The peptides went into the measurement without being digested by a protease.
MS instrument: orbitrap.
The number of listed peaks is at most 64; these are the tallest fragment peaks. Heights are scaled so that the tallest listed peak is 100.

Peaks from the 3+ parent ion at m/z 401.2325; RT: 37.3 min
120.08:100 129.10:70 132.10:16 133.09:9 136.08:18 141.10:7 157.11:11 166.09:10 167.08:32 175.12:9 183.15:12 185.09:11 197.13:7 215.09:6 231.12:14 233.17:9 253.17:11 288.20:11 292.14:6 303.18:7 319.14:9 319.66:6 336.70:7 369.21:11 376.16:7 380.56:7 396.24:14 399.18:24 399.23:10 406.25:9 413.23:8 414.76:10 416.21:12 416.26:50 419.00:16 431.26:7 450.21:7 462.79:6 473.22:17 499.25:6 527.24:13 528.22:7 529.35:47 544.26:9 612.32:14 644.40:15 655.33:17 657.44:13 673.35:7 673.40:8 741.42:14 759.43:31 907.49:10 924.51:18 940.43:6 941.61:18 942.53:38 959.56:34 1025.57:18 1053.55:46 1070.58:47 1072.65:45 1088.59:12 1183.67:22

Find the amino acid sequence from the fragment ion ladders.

The neutral mass is 1200.676 Da for the 3+ precursor at m/z 401.2325.

The y ions, taken from the C-terminus, build up from water plus a proton (19.018):
y1 132.10: +113.08 = L/I
y3 416.26: +284.16 = possibly Q + R
y4 529.35: +113.09 = L/I
y5 657.44: +128.09 = K
y7 941.61: +284.17 = possibly Q + R
y8 1072.65: +131.04 = M
Taking the last y ion from MH+ leaves 129.03 = E

b series, N-terminal end first, starting from the mass of a proton (1.007):
b(n) 673.35: +672.34 = an unresolved gap
b(n) 942.53: +269.18 = possibly L/I + R
b(n) 1070.58: +128.05 = Q
Going from the last b ion to the whole peptide (MH+ minus water): 113.09 = L/I

The complement of y 416.26 lies 156.10 from b 942.53: R

These singly charged ions give only part of the sequence: EM(284.17 Da)KLRQL. L = Leu or Ile.

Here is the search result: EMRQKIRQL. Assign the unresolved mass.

RQ accounts for the 284.17 gap (calc. 284.160).
Total: 1200.676 Da calculated, 1200.676 Da from the precursor.

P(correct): 99%
Interpreted peaks: 132.10 y1, 416.26 y3, 529.35 y4, 657.44 y5, 941.61 y7, 1072.65 y8, 673.35 b5, 942.53 b7, 1070.58 b8, 399.23 y3-NH3, 462.79 y7-NH3++, 399.18 b3-H2O, 527.24 b4-H2O, 528.22 b4-NH3, 655.33 b5-H2O, 416.21 internal MRQ